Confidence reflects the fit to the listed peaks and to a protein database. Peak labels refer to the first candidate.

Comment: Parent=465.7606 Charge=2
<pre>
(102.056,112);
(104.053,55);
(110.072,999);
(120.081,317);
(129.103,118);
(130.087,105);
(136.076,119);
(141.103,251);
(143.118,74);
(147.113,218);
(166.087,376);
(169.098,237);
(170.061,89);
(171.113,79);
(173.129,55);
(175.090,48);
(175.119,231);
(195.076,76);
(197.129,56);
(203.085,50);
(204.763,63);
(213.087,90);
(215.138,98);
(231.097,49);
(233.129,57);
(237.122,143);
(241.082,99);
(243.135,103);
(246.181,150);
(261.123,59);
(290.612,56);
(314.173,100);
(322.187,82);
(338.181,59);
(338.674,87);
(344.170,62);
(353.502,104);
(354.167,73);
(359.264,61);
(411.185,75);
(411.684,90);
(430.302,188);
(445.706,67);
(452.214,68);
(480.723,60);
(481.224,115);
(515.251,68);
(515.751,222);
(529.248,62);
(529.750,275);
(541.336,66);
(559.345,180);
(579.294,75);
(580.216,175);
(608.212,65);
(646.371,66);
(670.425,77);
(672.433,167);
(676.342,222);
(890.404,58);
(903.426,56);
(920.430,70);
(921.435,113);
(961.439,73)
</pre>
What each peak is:
  147.11 y1
  430.30 y4
  559.35 y5
  672.43 y6
  246.18 y2
  129.10 y1-H2O
  102.06 a1
  130.09 y1-NH3
  241.08 b2-H2O
  354.17 b3-H2O
  541.34 y5-H2O
  359.26 y3
  231.10 a2
First choice: EELEALVK (99%)
Modified residues: none
Chemical formula: C41H71N9O15
Calculated mass: 929.5070 Da
Mass error: -0.3 ppm
Cleavages seen: 6 of 7
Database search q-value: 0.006
From protein: Dihydropyrimidinase-related protein 4 (DPYSL4, O14531)
Precursor neutral mass: 929.507 Da
Residues whose order the peaks leave open: none

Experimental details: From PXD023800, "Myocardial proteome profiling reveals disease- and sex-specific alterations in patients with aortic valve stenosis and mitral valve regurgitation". Taxon: Homo sapiens. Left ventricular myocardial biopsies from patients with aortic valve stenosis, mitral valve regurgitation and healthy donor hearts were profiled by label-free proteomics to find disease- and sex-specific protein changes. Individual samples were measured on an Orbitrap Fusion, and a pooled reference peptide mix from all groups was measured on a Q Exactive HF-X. Protein digestion was performed with trypsin. Precursors were fragmented using HCD.